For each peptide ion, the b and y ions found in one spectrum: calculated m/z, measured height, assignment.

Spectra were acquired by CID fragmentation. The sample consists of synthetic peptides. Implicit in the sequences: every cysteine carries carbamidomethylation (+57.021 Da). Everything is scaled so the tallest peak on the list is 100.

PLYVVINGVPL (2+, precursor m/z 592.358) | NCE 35
211.144:1% [b2]
229.155:77% [y2]
328.223:3% [y3]
374.207:5% [b3]
385.245:2% [y4]
473.276:7% [b4]
499.287:29% [y5]
572.344:17% [b5]
612.372:5% [y6]
685.428:54% [b6]
711.440:4% [y7]
799.471:4% [b7]
810.508:2% [y8]
856.493:1% [b8]
955.561:100% [b9]
973.572:1% [y9]
1052.614:3% [b10]
1086.656:1% [y10]

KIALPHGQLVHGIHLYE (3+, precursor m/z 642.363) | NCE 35
242.186:3% [b2]
262.184:1% [b5^2+]
311.124:99% [y2]
313.223:2% [b3]
330.713:2% [b6^2+]
359.224:1% [b7^2+]
366.190:1% [y6^2+]
423.253:4% [b8^2+]
424.208:8% [y3]
426.307:10% [b4]
434.719:7% [y7^2+]
484.253:4% [y8^2+]
523.360:3% [b5]
529.329:25% [b10^2+]
561.267:28% [y4]
597.859:11% [b11^2+]
604.825:11% [y10^2+]
626.370:13% [b12^2+]
633.336:70% [y11^2+]
660.419:4% [b6]
674.351:4% [y5]
682.912:21% [b13^2+]
717.441:3% [b7]
731.372:12% [y6]
750.391:59% [y13^2+]
751.441:60% [b14^2+]
806.933:9% [y14^2+]
807.983:100% [b15^2+]
842.452:90% [y15^2+]
845.499:3% [b8]
868.431:16% [y7]
889.515:19% [b16^2+]
898.994:87% [y16^2+]
958.583:3% [b9]
967.500:5% [y8]
1057.652:7% [b10]
1080.584:3% [y9]
1194.711:1% [b11]
1208.642:1% [y10]
1251.732:1% [b12]
1265.664:2% [y11]
1364.816:1% [b13]
1499.775:1% [y13]
1501.875:1% [b14]

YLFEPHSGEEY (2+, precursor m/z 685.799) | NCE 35
277.155:42% [b2]
311.124:1% [y2]
361.143:1% [y6^2+]
394.192:1% [b6^2+]
409.669:1% [y7^2+]
424.223:12% [b3]
440.166:3% [y3]
466.219:1% [b8^2+]
474.191:1% [y8^2+]
497.188:1% [y4]
530.740:1% [b9^2+]
547.725:31% [y9^2+]
553.266:20% [b4]
584.220:3% [y5]
595.262:17% [b10^2+]
604.267:6% [y10^2+]
650.318:1% [b5]
721.279:5% [y6]
787.377:4% [b6]
818.332:71% [y7]
874.409:1% [b7]
931.431:1% [b8]
947.374:30% [y8]
1060.473:6% [b9]
1094.443:100% [y9]
1189.516:7% [b10]
1207.527:3% [y10]

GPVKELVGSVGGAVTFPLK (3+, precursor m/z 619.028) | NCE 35
254.150:2% [b3]
256.147:1% [b5^2+]
260.197:2% [y2]
303.186:1% [y5^2+]
312.689:1% [b6^2+]
352.721:2% [y6^2+]
357.250:22% [y3]
362.224:2% [b7^2+]
382.245:3% [b4]
388.239:2% [y7^2+]
390.734:1% [b8^2+]
416.750:2% [y8^2+]
434.250:4% [b9^2+]
445.261:6% [y9^2+]
483.785:29% [b10^2+]
494.795:9% [y10^2+]
504.318:100% [y4]
511.287:5% [b5]
512.295:18% [b11^2+]
538.311:6% [y11^2+]
540.806:12% [b12^2+]
566.822:11% [y12^2+]
576.325:30% [b13^2+]
605.366:50% [y5]
624.372:4% [b6]
625.859:4% [b14^2+]
676.383:55% [b15^2+]
704.434:45% [y6]
723.440:19% [b7]
737.419:5% [y15^2+]
749.917:31% [b16^2+]
775.471:13% [y7]
780.461:6% [b8]
798.443:6% [b17^2+]
801.467:3% [y16^2+]
832.493:47% [y8]
854.985:12% [b18^2+]
867.493:13% [b9]
889.514:78% [y9]
899.527:2% [y18^2+]
966.562:7% [b10]
988.583:2% [y10]
1023.583:3% [b11]
1075.615:1% [y11]
1080.605:2% [b12]
1132.636:1% [y12]
1151.642:1% [b13]

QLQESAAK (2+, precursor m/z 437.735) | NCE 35
147.113:26% [y1]
218.150:24% [y2]
242.150:21% [b2]
253.134:12% [y5^2+]
289.187:28% [y3]
370.208:13% [b3]
373.706:27% [y7^2+]
376.219:58% [y4]
505.262:100% [y5]
633.320:62% [y6]
657.320:5% [b6]
728.357:18% [b7]
746.404:5% [y7]

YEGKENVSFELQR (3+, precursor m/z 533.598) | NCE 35
175.119:5% [y1]
208.634:2% [y3^2+]
273.156:2% [y4^2+]
293.113:38% [b2]
303.178:14% [y2]
304.140:2% [b5^2+]
346.690:24% [y5^2+]
350.135:2% [b3]
361.161:1% [b6^2+]
390.206:21% [y6^2+]
410.695:26% [b7^2+]
416.262:42% [y3]
439.740:1% [y7^2+]
454.211:32% [b8^2+]
478.230:3% [b4]
496.762:4% [y8^2+]
527.746:12% [b9^2+]
545.304:63% [y4]
561.283:1% [y9^2+]
592.267:19% [b10^2+]
607.272:2% [b5]
625.330:2% [y10^2+]
648.809:7% [b11^2+]
653.841:100% [y11^2+]
692.373:76% [y5]
712.838:5% [b12^2+]
718.362:24% [y12^2+]
721.315:10% [b6]
779.405:51% [y6]
820.384:27% [b7]
878.473:1% [y7]
907.416:14% [b8]
992.516:1% [y8]
1054.484:4% [b9]
1121.559:1% [y9]
1183.527:1% [b10]
1249.654:1% [y10]
1296.611:1% [b11]

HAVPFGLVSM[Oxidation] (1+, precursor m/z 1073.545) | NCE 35
308.172:1% [b3]
352.154:1% [y3]
465.238:1% [y4]
522.259:2% [y5]
552.293:4% [b5]
609.314:4% [b6]
669.328:2% [y6]
722.398:29% [b7]
766.380:100% [y7]
821.467:59% [b8]
865.449:25% [y8]
908.499:37% [b9]
936.486:2% [y9]